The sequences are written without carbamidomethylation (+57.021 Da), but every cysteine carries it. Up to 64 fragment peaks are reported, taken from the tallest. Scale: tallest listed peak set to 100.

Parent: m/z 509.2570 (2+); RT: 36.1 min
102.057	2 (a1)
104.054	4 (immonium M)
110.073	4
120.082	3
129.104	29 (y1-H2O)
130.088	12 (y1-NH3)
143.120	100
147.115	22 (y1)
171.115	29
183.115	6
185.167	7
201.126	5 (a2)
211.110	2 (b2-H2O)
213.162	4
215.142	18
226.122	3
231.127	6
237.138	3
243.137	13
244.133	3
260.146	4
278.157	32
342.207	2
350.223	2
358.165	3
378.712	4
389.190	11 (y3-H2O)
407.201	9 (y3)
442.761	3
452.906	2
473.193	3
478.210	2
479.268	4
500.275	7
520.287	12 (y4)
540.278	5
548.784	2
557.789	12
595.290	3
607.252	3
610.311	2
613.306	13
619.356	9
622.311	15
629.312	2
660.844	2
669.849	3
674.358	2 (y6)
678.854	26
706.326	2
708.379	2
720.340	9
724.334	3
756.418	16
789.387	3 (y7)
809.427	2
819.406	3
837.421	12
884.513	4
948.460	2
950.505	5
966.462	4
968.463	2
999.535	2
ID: EVDGPLMEK
Assignment confidence: favoured
Other possibilities: EVDGPLEMK (outside chance)
The peaks leave doubt about the order of one residue pair.
Neutral mass: 1016.499 Da

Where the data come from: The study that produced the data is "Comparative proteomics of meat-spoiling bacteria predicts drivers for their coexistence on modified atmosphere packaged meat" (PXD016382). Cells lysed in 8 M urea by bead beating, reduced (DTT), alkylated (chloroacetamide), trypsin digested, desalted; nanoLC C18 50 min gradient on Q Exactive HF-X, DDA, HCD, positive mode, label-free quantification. Sample conditions: material: bacterial cells; medium: meat simulation medium; time: exponential growth phase. Proteins were digested with trypsin. The instrument in this experiment was Q Exactive HF-X; ions were fragmented by HCD.